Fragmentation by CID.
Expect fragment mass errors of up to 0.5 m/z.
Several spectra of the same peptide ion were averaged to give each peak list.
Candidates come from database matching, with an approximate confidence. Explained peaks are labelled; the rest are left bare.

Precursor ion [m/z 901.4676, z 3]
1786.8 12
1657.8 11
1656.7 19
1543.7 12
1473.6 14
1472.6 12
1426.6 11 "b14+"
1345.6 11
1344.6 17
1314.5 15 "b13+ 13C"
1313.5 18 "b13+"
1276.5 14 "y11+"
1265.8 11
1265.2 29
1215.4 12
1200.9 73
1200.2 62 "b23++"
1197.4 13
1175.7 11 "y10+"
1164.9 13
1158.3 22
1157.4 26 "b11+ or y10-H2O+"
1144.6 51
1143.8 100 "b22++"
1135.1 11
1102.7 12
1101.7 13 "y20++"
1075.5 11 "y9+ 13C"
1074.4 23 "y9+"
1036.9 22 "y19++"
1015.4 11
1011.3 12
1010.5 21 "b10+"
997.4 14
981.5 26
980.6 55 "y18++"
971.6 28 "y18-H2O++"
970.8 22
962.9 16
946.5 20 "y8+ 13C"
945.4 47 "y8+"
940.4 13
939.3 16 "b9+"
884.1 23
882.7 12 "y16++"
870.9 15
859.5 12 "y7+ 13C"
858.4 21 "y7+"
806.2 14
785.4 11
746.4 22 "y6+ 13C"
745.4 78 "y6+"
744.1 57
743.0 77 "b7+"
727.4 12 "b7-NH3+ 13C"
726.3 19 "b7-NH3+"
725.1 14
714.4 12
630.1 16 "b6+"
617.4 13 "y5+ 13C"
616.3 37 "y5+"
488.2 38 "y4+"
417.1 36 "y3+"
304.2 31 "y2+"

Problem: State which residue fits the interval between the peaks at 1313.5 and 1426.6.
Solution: The observed gap, 113.1, agrees with the residue mass of leucine or isoleucine (L/I), 113.1.

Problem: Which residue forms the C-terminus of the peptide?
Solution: That is arginine (R).

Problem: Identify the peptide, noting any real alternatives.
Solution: {"VAQDSEIPVAFGVLTTESIEQAIER": "99%"}

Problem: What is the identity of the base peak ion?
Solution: mz=1143.8; ion=b22++; description=the first 22 residues (VAQDSEIPVAFGVLTTESIEQA), charge 2+

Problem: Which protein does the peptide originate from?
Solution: 6,7-dimethyl-8-ribityllumazine synthase (ribE, P61714), residues 104 to 128.